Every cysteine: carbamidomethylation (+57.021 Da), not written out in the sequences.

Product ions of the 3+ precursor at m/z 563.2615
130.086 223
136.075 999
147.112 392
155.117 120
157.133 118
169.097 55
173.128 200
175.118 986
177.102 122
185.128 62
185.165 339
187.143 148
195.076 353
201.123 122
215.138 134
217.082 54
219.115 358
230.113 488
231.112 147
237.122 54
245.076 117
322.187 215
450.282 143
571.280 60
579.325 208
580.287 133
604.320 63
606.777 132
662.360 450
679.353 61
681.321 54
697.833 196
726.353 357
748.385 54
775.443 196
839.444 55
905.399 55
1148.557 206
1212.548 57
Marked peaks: {"y1": 175.12, "y2": 322.19, "y3": 450.28, "y4": 579.33, "y5": 726.35, "y6": 839.44, "y9": 1212.55, "y9++": 606.78, "b2": 230.11, "y5-CH4SO": 662.36, "y6-CH4SO": 775.44, "y9-CH4SO": 1148.56}
Match: TQM(ox)VDEEIM(ox)EKFR (very strong)
Modifications: oxidation on M3 and oxidation on M9
Elemental formula: C70H114N18O26S2
Theoretical neutral mass: 1686.7593 Da
Error: +2.0 ppm
Share of listed intensity explained: 42%
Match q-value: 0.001
Neutral mass: 1686.763 Da
Order not shown by the fragments: T1-Q2, M3-V4, D5-E7

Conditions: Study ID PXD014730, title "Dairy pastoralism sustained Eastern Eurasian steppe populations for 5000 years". Dental calculus demineralized, proteins extracted with a modified SP3 protocol, digested and analysed by LC-MS/MS on a Thermo Q Exactive. Digestion enzyme: trypsin. Mass spectrometer: Q Exactive.